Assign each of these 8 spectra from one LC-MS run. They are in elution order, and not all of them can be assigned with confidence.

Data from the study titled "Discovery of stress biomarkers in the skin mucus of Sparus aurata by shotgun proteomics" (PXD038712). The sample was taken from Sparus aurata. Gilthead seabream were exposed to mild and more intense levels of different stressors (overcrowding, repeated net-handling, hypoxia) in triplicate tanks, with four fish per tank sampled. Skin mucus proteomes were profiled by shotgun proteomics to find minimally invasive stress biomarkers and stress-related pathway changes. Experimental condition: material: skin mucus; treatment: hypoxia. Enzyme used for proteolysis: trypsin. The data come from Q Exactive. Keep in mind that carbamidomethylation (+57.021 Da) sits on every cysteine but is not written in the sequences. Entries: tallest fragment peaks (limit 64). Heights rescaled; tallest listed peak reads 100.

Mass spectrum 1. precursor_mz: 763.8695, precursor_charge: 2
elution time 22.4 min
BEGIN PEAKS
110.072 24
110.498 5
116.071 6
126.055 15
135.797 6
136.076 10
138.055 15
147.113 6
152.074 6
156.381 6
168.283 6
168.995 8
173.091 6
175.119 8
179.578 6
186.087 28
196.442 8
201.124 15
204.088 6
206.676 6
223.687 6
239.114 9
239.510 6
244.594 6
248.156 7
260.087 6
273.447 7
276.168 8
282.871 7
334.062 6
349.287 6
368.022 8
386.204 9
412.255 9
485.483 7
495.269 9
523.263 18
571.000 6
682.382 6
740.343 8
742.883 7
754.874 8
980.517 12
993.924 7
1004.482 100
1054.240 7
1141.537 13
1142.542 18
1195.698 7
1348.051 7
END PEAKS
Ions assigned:
  1004.482 y(9)
  186.087 b(2)
  110.072 H immonium
  523.263 b(5)
  1142.542 y(10) isotope
  201.124 internal VT
  1141.537 y(10)
  495.269 a(5)
  386.204 b(4)
  239.114 internal TH
  175.119 y(1)
  754.874 precursor-H2O²⁺
  276.168 y(2)
Peptide: GQVTHPLCSAAETR - 0.90
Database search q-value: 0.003; Precursor neutral mass: 1525.724 Da; Order not fixed by the main ion series: G1-Q2, V3-T4, P6-E12

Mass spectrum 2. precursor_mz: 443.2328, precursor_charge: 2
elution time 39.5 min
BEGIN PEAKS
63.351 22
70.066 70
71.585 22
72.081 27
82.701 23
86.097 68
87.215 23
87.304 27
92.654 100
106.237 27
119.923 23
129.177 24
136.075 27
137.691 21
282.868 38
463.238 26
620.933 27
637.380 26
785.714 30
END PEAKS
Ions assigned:
  70.066 P immonium
  72.081 V immonium
  463.238 b(4)
Peptide: HPEVFTR - 0.60; another sequence or form - 0.40
Precursor neutral mass: 884.451 Da

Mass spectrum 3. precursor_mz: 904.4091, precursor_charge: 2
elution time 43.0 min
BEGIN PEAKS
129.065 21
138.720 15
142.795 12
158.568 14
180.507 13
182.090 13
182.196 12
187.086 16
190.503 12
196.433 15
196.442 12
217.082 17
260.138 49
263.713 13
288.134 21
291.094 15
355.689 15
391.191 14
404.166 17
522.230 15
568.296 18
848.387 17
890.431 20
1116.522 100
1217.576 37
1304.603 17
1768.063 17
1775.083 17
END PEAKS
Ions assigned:
  1116.522 y(10)
  260.138 a(2)
  1217.576 y(11)
  288.134 b(2)
  890.431 y(8)
  217.082 internal DT
  1304.603 y(12)
  391.191 y(3)
Peptide: TWDTSTPEQSNAVESR - 0.90
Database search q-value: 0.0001; Precursor neutral mass: 1806.804 Da; Order not fixed by the main ion series: T1-W2, D3-T4, P7-E8, Q9-V13, E14-R16

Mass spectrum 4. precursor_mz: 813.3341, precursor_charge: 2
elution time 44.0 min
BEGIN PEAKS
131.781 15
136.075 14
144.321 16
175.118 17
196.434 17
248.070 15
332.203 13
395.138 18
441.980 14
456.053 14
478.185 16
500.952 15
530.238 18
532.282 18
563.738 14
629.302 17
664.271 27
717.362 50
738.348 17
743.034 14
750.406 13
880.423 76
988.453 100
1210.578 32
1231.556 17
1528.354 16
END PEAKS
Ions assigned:
  988.453 y(11)
  664.271 y(7)
  395.138 b(3)
  248.070 b(2)
Peptide: SCFNEPGGICAGDGGK - 0.90
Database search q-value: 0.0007; Precursor neutral mass: 1624.654 Da; Order not fixed by the main ion series: S1-C2, N4-E5, P6-I9, C10-K16

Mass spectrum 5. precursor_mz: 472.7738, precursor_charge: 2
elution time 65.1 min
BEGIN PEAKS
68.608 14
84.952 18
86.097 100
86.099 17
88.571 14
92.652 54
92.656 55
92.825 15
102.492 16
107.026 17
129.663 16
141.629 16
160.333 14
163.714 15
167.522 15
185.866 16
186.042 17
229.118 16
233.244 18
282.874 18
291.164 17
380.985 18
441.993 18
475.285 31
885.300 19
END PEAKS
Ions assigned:
  86.097 L/I immonium
  475.285 y(5)
  291.164 y(3)
  229.118 b(2)
Peptide: IDLQALSGK - 0.90
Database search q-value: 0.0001; Precursor neutral mass: 943.533 Da; Order not fixed by the main ion series: I1-D2, L3-Q4, A5-L6, S7-K9

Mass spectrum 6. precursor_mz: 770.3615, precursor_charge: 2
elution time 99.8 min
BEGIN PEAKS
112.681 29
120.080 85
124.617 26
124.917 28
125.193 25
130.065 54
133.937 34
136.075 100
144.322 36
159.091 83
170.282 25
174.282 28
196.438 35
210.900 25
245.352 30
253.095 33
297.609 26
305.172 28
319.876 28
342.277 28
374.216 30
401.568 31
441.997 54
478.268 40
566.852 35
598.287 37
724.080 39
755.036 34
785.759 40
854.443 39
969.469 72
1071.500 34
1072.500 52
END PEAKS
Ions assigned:
  136.075 Y immonium
  159.091 W immonium
  969.469 y(8)
  478.268 y(4)
  854.443 y(7)
  598.287 y(10)²⁺
  374.216 y(3)-NH3
Peptide: WTGPEDNVYSLMK - 0.90
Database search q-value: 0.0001; Precursor neutral mass: 1538.708 Da; Order not fixed by the main ion series: W1-G3, P4-E5, N7-Y9, S10-K13

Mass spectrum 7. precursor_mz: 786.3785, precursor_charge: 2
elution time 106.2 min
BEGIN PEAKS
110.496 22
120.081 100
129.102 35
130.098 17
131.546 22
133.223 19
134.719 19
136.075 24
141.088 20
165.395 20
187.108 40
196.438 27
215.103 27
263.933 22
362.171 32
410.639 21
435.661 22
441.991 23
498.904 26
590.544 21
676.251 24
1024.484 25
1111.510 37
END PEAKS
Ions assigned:
  120.081 F immonium
  187.108 a(2)
  1111.510 y(10)
  129.102 y(1)-H2O
  362.171 b(3)
  215.103 b(2)
  1024.484 y(9)
Peptide: DVFVSGSFNNWATK - 0.90
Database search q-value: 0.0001; Precursor neutral mass: 1570.742 Da; Order not fixed by the main ion series: D1-V2, G6-K14

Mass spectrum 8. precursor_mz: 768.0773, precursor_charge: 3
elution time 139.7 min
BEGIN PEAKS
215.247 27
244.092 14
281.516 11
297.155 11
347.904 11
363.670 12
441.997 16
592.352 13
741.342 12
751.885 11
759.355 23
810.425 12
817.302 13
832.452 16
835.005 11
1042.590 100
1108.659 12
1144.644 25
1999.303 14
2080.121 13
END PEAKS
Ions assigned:
  1042.590 y(9)
  759.355 b(7)
  832.452 y(7)
  244.092 b(2)
  741.342 b(7)-H2O
Peptide: QDLSSLDVSTLTPLSQEIISR - 0.60; another sequence or form - 0.40
Precursor neutral mass: 2301.210 Da